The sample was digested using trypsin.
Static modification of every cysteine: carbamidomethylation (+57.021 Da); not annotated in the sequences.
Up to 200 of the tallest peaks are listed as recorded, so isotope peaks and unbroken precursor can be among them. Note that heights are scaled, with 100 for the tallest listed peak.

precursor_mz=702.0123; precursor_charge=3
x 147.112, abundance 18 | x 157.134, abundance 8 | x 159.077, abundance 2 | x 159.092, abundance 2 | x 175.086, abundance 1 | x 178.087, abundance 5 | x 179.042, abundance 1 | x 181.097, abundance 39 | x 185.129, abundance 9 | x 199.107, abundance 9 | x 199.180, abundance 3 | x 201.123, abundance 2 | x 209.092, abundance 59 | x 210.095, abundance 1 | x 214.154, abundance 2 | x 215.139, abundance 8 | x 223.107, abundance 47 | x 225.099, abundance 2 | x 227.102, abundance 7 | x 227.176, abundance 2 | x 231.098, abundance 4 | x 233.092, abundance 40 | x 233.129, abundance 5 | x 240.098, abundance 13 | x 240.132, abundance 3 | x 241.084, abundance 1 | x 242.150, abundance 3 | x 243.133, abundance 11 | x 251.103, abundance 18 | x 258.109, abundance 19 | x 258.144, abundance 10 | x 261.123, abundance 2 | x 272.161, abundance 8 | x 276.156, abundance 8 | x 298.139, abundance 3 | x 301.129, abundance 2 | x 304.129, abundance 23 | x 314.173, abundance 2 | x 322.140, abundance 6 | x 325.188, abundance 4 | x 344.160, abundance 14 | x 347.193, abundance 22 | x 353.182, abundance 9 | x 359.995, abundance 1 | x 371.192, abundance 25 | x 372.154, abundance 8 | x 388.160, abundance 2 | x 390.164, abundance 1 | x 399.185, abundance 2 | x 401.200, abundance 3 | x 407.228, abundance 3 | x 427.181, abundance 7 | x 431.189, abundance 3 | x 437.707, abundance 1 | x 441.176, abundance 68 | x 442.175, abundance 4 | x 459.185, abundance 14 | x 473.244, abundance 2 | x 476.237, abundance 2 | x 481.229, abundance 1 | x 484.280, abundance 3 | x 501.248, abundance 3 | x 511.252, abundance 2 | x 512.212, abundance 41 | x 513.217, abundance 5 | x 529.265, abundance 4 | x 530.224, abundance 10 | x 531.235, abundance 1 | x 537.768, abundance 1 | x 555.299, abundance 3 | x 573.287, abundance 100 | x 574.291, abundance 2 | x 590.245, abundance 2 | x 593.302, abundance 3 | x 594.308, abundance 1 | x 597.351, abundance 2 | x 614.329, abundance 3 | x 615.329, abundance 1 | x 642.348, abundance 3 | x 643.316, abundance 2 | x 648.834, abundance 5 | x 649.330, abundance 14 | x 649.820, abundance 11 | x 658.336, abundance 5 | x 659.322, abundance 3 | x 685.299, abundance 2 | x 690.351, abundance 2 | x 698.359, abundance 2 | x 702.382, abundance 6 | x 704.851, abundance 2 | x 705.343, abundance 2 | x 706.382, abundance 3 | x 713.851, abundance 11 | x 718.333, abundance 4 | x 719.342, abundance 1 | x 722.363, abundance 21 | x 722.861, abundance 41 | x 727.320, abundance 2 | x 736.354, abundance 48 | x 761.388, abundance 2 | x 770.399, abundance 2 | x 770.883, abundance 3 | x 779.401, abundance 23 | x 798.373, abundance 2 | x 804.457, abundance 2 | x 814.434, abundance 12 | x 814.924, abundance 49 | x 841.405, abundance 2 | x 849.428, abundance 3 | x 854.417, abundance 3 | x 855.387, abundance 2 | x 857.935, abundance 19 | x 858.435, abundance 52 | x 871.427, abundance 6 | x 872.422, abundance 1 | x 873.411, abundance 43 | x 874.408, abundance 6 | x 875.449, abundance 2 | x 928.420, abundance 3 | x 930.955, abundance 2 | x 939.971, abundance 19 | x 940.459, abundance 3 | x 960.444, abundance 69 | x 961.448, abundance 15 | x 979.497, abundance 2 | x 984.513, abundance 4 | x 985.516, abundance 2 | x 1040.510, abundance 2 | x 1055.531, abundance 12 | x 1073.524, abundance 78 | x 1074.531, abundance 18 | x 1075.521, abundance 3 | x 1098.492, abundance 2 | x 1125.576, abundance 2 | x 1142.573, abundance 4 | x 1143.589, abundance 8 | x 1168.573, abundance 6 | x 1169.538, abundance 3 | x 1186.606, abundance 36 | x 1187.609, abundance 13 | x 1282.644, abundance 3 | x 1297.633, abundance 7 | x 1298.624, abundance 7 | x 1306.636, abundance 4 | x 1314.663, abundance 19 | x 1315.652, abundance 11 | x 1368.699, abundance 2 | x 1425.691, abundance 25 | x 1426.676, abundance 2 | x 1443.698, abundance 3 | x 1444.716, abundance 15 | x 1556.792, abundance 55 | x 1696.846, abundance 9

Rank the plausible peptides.
EPYSAIEQILSHYPEAEK (secure)

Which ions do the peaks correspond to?
y1 (147.112), y2 (276.156), y3 (347.193), y4 (476.237), y5 (573.287), y6 (736.354), y7 (873.411), y8 (960.444), y9 (1073.524), y10 (1186.606), y11 (1314.663), y12 (1443.698), y12²⁺ (722.363), y13 (1556.792), y14²⁺ (814.434), y15²⁺ (857.935), b2 (227.102), b3 (390.164), b12 (1368.699), y2-H2O (258.144), y6-H2O (718.333), y7-H2O (855.387), y9-H2O (1055.531), y11-NH3 (1297.633), y11-H2O²⁺ (648.834), y11-NH3²⁺ (649.330), y12-H2O (1425.691), y12-NH3 (1426.676), y12-NH3²⁺ (713.851), y13-NH3²⁺ (770.399), y15-H2O (1696.846), y15-NH3²⁺ (849.428), y16-NH3²⁺ (930.955), y17-NH3²⁺ (979.497), b2-H2O (209.092), b3-H2O (372.154), b4-H2O (459.185), b5-H2O (530.224), b6-H2O (643.316), a2 (199.107), internal-AI-CO (157.134), internal-SA (159.077), internal-AI (185.129), internal-IL-CO (199.180), internal-LS (201.123), internal-QI-CO (214.154), internal-IE-CO (215.139), internal-YS-CO (223.107), internal-SH (225.099), internal-IL (227.176), internal-YS-H2O (233.092), internal-PY-CO (233.129), internal-EQ-H2O (240.098), internal-QI (242.150), internal-IE (243.133), internal-YS (251.103), internal-EQ (258.109), internal-PY (261.123), internal-SAI (272.161), internal-PEA (298.139), internal-HY (301.129), internal-YSA-H2O (304.129), internal-AIE (314.173), internal-YSA (322.140), internal-IEQ-H2O (353.182), internal-IEQ (371.192), internal-SHY (388.160), internal-SAIE (401.200), internal-PEAE (427.181), internal-IEQI (484.280), internal-LSHY (501.248), b2-H2O isotope (210.095), y5 isotope (574.291), y6-H2O isotope (719.342), y7 isotope (874.408), y8 isotope (961.448), y9 isotope (1074.531), y10 isotope (1187.609)

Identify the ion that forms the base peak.
For m/z 573.287, the assignment is y5: the last 5 residues (PEAEK), charge 1+.

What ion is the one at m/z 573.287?
The identity of the m/z 573.287 peak is y5: the last 5 residues (PEAEK), charge 1+.

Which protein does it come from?
Fatty acid synthase subunit beta (SMACR_00840, A0A8S8ZKQ6), residues 989 to 1006.

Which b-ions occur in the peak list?
b2, b3 and b12.